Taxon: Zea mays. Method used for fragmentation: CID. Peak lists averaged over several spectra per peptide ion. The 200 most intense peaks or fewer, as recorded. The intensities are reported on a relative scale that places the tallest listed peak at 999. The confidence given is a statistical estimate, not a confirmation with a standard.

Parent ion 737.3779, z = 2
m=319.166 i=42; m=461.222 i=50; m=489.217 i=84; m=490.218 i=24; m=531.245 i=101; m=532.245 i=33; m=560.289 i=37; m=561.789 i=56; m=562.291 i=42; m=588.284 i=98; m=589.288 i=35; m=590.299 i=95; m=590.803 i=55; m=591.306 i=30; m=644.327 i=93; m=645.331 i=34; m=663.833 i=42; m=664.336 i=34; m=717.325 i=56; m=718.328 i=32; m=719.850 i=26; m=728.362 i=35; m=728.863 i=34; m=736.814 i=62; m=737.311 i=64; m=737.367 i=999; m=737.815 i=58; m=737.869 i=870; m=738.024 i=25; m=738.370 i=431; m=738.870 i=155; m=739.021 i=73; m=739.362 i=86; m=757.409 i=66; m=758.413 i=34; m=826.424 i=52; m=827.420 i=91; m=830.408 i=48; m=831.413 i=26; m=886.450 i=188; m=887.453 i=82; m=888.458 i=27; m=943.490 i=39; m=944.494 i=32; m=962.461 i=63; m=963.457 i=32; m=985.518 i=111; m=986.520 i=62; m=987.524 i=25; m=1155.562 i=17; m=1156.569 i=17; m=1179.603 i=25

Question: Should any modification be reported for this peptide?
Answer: None.

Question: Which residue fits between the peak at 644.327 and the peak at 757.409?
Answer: The interval measures 113.082 and matches leucine or isoleucine (L/I), residue mass 113.084.

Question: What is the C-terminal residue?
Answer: That is arginine (R).

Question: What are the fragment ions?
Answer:
319.166 → y3
461.222 → a4
489.217 → b4
490.218 → b4 13C
531.245 → y5
532.245 → y5 13C
560.289 → a5
561.789 → y10++
562.291 → y10++ 13C
588.284 → b5
589.288 → b5 13C
590.299 → y11++
590.803 → y11++ 13C
591.306 → y11++ 13C2
644.327 → y6
645.331 → y6 13C
663.833 → y12++
664.336 → y12++ 13C
717.325 → b6
718.328 → b6 13C
728.362 → prec-H2O++
728.863 → prec-H2O++ 13C
737.367 → prec++
737.869 → prec++ 13C
738.370 → prec++ 13C2
738.870 → prec++ 13C3
757.409 → y7
758.413 → y7 13C
830.408 → b7
831.413 → b7 13C
886.450 → y8
887.453 → y8 13C
888.458 → y8 13C2
943.490 → b8
944.494 → b8 13C
985.518 → y9
986.520 → y9 13C
987.524 → y9 13C2
1155.562 → b10
1156.569 → b10 13C
1179.603 → y11

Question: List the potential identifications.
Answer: FFGHVEILPDGSR [99%]

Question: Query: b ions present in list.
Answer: b4, b5, b6, b7, b8 and b10.

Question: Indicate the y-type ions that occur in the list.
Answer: y3, y5, y6, y7, y8, y9, y10, y11 and y12.

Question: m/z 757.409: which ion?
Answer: m/z 757.409, ion y7, the last 7 residues (ILPDGSR), charge 1+.